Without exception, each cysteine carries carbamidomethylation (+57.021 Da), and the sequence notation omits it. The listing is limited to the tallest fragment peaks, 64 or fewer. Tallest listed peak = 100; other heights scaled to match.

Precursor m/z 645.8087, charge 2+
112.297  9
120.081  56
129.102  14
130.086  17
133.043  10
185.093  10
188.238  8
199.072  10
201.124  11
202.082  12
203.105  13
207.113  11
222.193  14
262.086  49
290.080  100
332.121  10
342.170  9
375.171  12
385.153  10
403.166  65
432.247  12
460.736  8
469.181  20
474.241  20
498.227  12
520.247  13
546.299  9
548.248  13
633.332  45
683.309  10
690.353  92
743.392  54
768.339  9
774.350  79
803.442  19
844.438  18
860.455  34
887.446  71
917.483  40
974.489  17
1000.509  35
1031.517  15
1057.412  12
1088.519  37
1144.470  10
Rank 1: TTDETPVDGEVK
Chance of being right: 0.90
PTMs: none | Chemical formula: C53H87N13O24 | Theoretical neutral mass: 1289.5987 Da | Error: +3.2 ppm | Matched intensity: 15% | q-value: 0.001 | Source protein: RNA helicase (SMACR_09016, A0A8S8ZXA3) | Position in protein: 25-36 | Taxon: Sordaria macrospora | Precursor neutral mass: 1289.603 Da | Order taken from the database: D3-E4, P6-D8, G9-K12
Matched peaks: 432.247 y(4) | 743.392 y(7) | 844.438 y(8) | 1088.519 y(10) | 203.105 b(2) | 129.102 y(1)-H2O | 130.086 y(1)-NH3 | 185.093 b(2)-H2O

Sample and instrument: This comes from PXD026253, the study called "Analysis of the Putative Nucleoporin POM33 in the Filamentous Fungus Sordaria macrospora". This one is from Sordaria macrospora. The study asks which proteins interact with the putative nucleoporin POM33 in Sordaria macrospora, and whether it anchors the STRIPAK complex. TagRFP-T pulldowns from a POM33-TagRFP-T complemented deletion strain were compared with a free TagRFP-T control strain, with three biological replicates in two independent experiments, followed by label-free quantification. The protein sample was treated with trypsin for digestion. MS used: Q Exactive HF. Fragment peaks have been charge-reduced to 1+ wherever their charge could be determined.